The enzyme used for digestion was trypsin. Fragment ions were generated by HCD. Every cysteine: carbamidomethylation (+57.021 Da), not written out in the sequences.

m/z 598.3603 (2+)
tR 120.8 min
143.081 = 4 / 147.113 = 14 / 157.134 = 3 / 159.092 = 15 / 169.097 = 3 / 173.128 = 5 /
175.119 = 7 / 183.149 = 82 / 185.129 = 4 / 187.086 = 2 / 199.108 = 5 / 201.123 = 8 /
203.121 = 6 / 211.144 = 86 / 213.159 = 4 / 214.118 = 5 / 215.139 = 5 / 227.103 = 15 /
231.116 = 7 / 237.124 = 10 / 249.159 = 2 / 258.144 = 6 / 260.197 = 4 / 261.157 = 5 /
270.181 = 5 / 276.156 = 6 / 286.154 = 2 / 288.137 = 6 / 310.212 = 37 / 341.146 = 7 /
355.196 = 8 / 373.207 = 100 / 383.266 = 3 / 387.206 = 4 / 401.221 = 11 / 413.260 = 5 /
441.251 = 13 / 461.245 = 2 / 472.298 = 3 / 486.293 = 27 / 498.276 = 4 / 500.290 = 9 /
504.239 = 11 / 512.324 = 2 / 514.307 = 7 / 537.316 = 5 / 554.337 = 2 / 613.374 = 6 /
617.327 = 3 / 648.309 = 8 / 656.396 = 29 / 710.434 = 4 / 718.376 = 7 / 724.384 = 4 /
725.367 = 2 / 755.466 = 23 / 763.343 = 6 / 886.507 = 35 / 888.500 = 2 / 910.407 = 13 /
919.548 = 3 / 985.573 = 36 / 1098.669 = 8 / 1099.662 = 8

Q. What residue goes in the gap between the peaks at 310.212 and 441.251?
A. The difference is 131.039, which corresponds to methionine (M), residue mass 131.040.

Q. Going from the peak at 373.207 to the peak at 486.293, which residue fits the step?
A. A gap of 113.086 fits leucine or isoleucine (L/I), residue mass 113.084.

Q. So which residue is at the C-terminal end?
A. K = lysine.

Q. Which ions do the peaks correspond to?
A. 147.113 -> y1 | 276.156 -> y2 | 373.207 -> y3 | 486.293 -> y4 | 656.396 -> y6 | 755.466 -> y7 | 886.507 -> y8 | 985.573 -> y9 | 1098.669 -> y10 | 211.144 -> b2 | 310.212 -> b3 | 441.251 -> b4 | 710.434 -> b7 | 258.144 -> y2-H2O | 355.196 -> y3-H2O | 183.149 -> a2 | 413.260 -> a4 | 199.108 -> int(PE-CO) | 203.121 -> int(VM-CO) | 213.159 -> int(LV) | 227.103 -> int(PE) | 231.116 -> int(VM) | 270.181 -> int(VGI) | 288.137 -> int(MVG) | 383.266 -> int(VGIL) | 387.206 -> int(VMVG) | 401.221 -> int(MVGI)

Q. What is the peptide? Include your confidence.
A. PLVMVGILPEK (confidence 0.99)

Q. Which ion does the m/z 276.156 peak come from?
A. That peak, m/z 276.156, is y2: the last 2 residues (EK), charge 1+.

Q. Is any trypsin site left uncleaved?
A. None.

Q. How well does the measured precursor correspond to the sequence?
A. We calculate m/z 598.3596, so the error is +1.2 ppm.